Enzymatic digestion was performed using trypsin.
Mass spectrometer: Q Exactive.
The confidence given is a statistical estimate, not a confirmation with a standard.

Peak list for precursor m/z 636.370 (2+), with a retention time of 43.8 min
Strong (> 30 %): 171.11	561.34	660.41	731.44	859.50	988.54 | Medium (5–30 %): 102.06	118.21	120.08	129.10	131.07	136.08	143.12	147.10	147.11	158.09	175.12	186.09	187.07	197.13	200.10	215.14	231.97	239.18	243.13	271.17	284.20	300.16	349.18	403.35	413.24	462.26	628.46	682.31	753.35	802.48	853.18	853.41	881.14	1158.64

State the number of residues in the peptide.
13 residues in total.

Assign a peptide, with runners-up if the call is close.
{"LGLEGAAVVISSR": 0.99}

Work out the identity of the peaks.
102.06 [imm. E], 143.12 [a2], 158.09 [y1-NH3], 171.11 [b2], 175.12 [y1], 187.07 [int EG], 200.10 [int GAA], 215.14 [int LE-CO], 243.13 [int LE], 284.20 [b3], 300.16 [int GLE], 349.18 [y3], 413.24 [b4], 462.26 [y4], 561.34 [y5], 660.41 [y6], 731.44 [y7], 802.48 [y8], 859.50 [y9], 988.54 [y10], 1158.64 [y12]